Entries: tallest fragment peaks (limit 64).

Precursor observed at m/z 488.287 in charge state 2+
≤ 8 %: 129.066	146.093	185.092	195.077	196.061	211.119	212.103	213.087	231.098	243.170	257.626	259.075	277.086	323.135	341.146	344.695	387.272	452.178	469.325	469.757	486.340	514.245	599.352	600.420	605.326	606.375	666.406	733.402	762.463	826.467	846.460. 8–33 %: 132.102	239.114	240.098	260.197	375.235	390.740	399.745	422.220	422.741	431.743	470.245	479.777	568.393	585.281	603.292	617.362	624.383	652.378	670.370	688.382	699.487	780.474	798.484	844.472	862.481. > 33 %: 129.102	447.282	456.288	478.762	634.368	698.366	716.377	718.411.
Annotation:
- 132.102: y1 +I
- 260.197: y2 +K
- 600.420: y5 +RAL
- 699.487: y6 +V
- 277.086: b2 +EM[+15.9949]
- 603.292: b5 +VRA
- 716.377: b6 +L
- 844.472: b7 +K
- 422.741: b7 2+
- 243.170: y2-NH3
- 213.087: b2-CH4SO
- 259.075: b2-H2O
- 514.245: b4-H2O
- 257.626: b4-H2O 2+
- 585.281: b5-H2O
- 652.378: b6-CH4SO
- 698.366: b6-H2O
- 780.474: b7-CH4SO
- 826.467: b7-H2O
- 688.382: a6
- 456.288: precursor-CH4SO 2+
- 479.777: precursor-NH3 2+
- 469.325: internal RALK
Assignment: EM[+15.9949]VRALKI (very strong, 98%)
Formula: C42H78N12O12S
Explained intensity: 39%
Bond coverage: 5 of 7
Source protein: Probable JmjC domain-containing histone demethylation protein 2C (JMJD1C, Q15652)
Taxon: Homo sapiens
Order not shown by the fragments: E1-M2, R4-A5

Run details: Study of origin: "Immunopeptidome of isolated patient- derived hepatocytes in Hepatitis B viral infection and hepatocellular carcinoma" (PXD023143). Source species: Homo sapiens. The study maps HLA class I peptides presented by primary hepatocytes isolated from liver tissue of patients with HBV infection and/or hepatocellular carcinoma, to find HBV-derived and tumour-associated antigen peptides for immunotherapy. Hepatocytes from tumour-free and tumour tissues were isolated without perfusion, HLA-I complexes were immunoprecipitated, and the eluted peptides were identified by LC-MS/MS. Conditions of this sample: extract: HLA-I bound peptides (immunoprecipitation). The experiment did not involve protease digestion of the sample. Precursors were fragmented using HCD; instrument: Orbitrap Fusion Lumos.